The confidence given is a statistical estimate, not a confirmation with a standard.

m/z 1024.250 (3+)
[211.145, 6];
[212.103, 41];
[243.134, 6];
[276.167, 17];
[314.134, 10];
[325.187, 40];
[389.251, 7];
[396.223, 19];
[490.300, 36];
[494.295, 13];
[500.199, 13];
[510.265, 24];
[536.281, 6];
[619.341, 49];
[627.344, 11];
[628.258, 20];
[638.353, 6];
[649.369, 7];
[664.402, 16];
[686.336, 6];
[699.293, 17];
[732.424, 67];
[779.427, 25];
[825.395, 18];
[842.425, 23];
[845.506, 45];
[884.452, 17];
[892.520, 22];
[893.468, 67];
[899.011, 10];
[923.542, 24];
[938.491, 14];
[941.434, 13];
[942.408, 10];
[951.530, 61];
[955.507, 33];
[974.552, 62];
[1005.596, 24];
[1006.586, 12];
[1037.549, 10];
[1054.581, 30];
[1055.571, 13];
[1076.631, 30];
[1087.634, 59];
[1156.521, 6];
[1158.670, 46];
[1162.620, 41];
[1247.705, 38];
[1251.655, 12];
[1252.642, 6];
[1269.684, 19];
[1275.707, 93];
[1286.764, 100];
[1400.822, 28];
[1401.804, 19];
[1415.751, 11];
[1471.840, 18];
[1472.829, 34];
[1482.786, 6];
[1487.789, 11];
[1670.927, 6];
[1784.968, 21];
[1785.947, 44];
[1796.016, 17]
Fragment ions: [(494.295, "y4"), (664.402, "y6"), (779.427, "y7"), (892.520, "y8"), (1005.596, "y9"), (1076.631, "y10"), (1286.764, "y12"), (1400.822, "y13"), (1471.840, "y14"), (1796.016, "y17"), (627.344, "b5"), (951.530, "b8"), (1162.620, "b10"), (1275.707, "b11"), (638.353, "b11 2+"), (1670.927, "b15"), (1784.968, "b16"), (389.251, "y3-H2O"), (923.542, "a8"), (1247.705, "a11"), (325.187, "internal PNI"), (396.223, "internal PNIA"), (510.265, "internal PNIAN"), (536.281, "internal PNIPN"), (649.369, "internal PNIPNI"), (1006.586, "y9 M+1"), (1401.804, "y13 M+1"), (1785.947, "b16 M+1")]
Potential peptides: {"DLIERPNIPNIPNIANPIAIIDGISFIK": "high, 90%"}
Formula: C141H232N36O40
Calculated monoisotopic mass: 3069.7227 Da
Explained intensity: 47%
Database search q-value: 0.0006
Precursor neutral mass: 3069.728 Da
Order not fixed by the main ion series: D1-R5, P6-I8, P9-N10, P12-I14, P17-I18, G23-I24, S25-K28

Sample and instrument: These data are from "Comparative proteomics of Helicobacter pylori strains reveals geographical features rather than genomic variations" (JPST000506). Recorded for this sample: organism: Helicobacter pylori. The digest was prepared with trypsin.